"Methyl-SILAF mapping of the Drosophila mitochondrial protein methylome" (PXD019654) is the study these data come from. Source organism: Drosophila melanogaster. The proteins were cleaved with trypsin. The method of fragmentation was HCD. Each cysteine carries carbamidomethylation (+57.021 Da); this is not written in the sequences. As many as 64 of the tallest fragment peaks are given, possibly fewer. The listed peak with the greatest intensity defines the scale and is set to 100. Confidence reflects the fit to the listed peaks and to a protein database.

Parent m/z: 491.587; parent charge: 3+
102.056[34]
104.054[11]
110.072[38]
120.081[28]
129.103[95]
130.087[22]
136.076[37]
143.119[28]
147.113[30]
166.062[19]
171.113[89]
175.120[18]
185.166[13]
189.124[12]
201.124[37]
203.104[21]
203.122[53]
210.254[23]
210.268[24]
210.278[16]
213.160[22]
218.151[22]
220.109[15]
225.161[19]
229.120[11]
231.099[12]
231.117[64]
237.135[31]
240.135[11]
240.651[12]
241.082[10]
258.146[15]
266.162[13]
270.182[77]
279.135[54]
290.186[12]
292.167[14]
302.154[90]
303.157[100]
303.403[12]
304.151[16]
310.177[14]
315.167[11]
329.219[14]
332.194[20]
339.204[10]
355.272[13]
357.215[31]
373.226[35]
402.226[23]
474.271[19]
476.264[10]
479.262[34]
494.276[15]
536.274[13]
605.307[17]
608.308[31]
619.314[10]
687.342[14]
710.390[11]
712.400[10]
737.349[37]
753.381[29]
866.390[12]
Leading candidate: VHKEIEEEFNAK - confident
PTMs: none | Explained intensity: 31% | Neutral mass: 1471.739 Da | Residues whose order the peaks leave open: K3-E4
Assignments: immonium E at 102.056, immonium H at 110.072, immonium F at 120.081, y1-H2O at 129.103, y1-NH3 at 130.087, y1 at 147.113, y2-NH3 at 201.124, y2 at 218.151, b2 at 237.135, y4^2 at 240.135, y3-NH3 at 315.167, y3 at 332.194, b4-H2O at 476.264, y4 at 479.262, b4 at 494.276, y5 at 608.308, y11^2 at 687.342, y6 at 737.349, y7 at 866.390